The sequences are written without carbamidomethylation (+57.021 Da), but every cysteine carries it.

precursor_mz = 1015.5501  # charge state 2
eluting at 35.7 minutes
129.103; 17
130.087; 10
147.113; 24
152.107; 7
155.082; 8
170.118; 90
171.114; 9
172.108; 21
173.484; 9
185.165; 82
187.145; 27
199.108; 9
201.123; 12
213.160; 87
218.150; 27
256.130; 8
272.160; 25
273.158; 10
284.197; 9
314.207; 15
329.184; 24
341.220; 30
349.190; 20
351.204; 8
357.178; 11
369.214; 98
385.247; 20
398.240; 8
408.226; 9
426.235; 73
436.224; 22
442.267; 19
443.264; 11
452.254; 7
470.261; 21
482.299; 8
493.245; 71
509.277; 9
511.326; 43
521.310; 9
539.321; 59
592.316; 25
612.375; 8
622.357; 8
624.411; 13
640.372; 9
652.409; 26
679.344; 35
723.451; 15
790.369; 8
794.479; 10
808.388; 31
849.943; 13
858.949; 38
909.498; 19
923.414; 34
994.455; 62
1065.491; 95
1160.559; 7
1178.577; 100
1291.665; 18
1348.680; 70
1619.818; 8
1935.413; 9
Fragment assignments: 129.103 (y1-18); 130.087 (y1-17); 147.113 (y1); 155.082 (internal PG); 171.114 (internal GI); 185.165 (a2); 199.108 (internal TP); 201.123 (y2-17); 213.160 (b2); 218.150 (y2); 256.130 (internal TPG); 272.160 (internal GK(+86.04)); 284.197 (internal GIL); 314.207 (b3); 329.184 (internal GK(+86.04)G); 349.190 (y3); 369.214 (internal PGK(+86.04)); 385.247 (internal K(+86.04)GI); 426.235 (internal PGK(+86.04)G); 436.224 (y4); 442.267 (internal GK(+86.04)GI); 470.261 (internal TPGK(+86.04)); 493.245 (y5); 539.321 (internal PGK(+86.04)GI); 592.316 (y6); 679.344 (y7); 808.388 (y8); 849.943 (y17-18^2); 858.949 (y17^2); 923.414 (y9); 994.455 (y10); 1065.491 (y11); 1160.559 (y12-18); 1178.577 (y12); 1291.665 (y13); 1348.680 (y14)
Leading candidate: IVTPGK(+86.04)GILAADESVGSMAK (probable)
Elemental formula: C88H152N22O30S
Calculated monoisotopic mass: 2029.0765 Da
Mass error: +4.5 ppm
Cleavages seen: 16 of 19
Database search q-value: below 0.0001
Protein: Fructose-bisphosphate aldolase C (Aldoc, P05063)
Position in protein: 23-42
Protein's organism: Mus musculus
Measured neutral mass: 2029.086 Da

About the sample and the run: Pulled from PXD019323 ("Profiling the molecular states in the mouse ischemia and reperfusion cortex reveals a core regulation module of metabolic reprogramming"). The origin of the sample is Mus musculus. Digestion of the proteins employed trypsin. MS2 spectra: HCD, acquired on Q Exactive Plus.